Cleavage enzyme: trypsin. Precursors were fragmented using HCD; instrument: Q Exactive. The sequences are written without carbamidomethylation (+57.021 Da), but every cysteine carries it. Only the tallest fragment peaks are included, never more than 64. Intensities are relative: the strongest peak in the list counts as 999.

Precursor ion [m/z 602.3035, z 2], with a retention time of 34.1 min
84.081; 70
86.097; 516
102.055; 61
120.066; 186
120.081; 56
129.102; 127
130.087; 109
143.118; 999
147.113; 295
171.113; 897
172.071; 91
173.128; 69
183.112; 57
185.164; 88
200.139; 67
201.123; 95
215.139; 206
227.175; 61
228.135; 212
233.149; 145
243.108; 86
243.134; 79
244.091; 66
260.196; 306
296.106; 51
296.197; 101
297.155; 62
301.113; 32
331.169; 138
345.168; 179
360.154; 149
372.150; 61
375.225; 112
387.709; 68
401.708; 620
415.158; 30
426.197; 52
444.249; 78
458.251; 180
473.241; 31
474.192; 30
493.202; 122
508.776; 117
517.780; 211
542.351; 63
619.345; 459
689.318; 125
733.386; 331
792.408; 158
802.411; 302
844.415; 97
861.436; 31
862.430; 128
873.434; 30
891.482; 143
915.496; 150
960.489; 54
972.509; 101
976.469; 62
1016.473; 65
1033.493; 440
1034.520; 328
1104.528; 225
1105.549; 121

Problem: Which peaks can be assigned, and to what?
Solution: y1 +K 147.113 | y2 +I 260.196 | y3 +D 375.225 | y5 +PF 619.345 | y6 +N 733.386 | y7 +E 862.430 | y8 +N 976.469 | y9 +G 1033.493 | y10 +A 1104.528 | b2 +VA 171.113 | b3 +G 228.135 | y1-H2O 129.102 | y1-NH3 130.087 | y7-H2O 844.415 | y9-NH3 1016.473 | a2 143.118 | a3 200.139 | internal GN 172.071 | internal AGN 243.108 | internal NE 244.091 | internal GNE 301.113 | internal PFD 360.154 | internal AGNE 372.150 | internal GNEN 415.158 | internal PFDI 473.241 | imm K-NH3 84.081 | imm L/I 86.097 | imm E 102.055 | imm F 120.081

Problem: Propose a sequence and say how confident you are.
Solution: VAGNENPFDIK 0.99

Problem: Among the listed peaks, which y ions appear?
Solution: y1, y2, y3, y5, y6, y7, y8, y9 and y10.

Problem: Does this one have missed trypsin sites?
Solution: No missed sites.

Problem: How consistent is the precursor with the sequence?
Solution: From the calculated m/z, 602.3039, an error of -0.6 ppm follows.